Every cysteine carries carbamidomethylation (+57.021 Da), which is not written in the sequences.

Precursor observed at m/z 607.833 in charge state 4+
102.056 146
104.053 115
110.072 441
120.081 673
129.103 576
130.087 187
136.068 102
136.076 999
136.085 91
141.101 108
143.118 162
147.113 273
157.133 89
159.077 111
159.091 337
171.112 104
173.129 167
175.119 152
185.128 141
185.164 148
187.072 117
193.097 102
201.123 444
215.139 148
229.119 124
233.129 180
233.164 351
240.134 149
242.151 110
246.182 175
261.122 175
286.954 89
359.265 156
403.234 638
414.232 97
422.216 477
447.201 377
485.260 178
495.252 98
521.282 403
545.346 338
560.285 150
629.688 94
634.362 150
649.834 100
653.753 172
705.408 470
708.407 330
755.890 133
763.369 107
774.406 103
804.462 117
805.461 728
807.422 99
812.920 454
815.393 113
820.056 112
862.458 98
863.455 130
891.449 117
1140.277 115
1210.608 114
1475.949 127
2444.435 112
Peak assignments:
mz,ion
136.076,immonium Y
805.461,y6
403.234,y6 2+
129.103,y1-H2O
422.216,b4
705.408,b7
812.920,y14 2+
110.072,immonium H
521.282,b5
447.201,internal PYW
545.346,y4
159.091,immonium W
708.407,y5
147.113,y1
130.087,y1-NH3
233.129,internal PY-CO
485.260,b14 3+
261.122,internal PY
246.182,y2
143.118,internal AV-CO
359.265,y3
560.285,internal IPYW
634.362,b6
102.056,immonium E
185.128,internal LA
755.890,b15 2+
187.072,internal GE
804.462,b8
1210.608,b12
159.077,internal GE-CO
171.112,internal AV
862.458,y15 2+
414.232,internal KN[Deamidated]GI
157.133,internal LA-CO
Best hit: VNHAVLAVGYGEKN[Deamidated]GIPYWIVK (confidence 0.99)
Modified residues: deamidation on N14; Formula: C115H174N28O30; Matched intensity: 67%; Bonds covered: 14 of 21; Organism: Homo sapiens; Order not fixed by the main ion series: V1-A4, G9-E12, K13-N14

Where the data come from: The sample is from Homo sapiens. The sample: material: FFPE prostate tissue; extract: whole cell protein extract; method: super-SILAC spike-in, SAX fractionation, Q Exactive. Proteolysis was carried out with trypsin. The fragments were produced by HCD.